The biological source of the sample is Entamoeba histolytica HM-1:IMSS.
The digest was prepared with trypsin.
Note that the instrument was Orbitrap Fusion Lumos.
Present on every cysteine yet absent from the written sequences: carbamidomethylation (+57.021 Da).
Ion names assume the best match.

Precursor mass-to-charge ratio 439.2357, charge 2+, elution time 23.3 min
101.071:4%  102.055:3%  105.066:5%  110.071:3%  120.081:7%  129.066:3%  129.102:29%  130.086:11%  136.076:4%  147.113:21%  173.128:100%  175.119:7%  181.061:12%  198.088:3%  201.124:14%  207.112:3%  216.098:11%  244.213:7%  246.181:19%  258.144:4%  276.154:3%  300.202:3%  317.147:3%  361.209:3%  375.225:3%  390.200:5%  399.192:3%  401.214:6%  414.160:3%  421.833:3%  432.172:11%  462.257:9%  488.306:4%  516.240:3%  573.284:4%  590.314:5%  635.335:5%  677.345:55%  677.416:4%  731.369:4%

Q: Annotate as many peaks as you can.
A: 147.113 is y1 +K, 246.181 is y2 +V, 361.209 is y3 +D, 462.257 is y4 +T, 590.314 is y5 +Q, 677.345 is y6 +S, 201.124 is b2 +SL, 129.102 is y1-H2O, 130.086 is y1-NH3, 573.284 is y5-NH3, 399.192 is b4-NH3, 173.128 is a2, 198.088 is internal-SQ-H2O, 216.098 is internal-SQ, 317.147 is internal-SQT, 432.172 is internal-SQTD, 101.071 is imm. Q

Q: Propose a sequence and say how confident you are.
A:
- SLSQTDVK 99%

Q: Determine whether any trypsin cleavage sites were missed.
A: No missed sites.

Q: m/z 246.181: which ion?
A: The ion at m/z 246.181 is y2, corresponding to the last 2 residues (VK), charge 1+.

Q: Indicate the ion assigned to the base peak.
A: The annotation at m/z 173.128 is a2, which stands for the first 2 residues (SL), charge 1+, minus CO.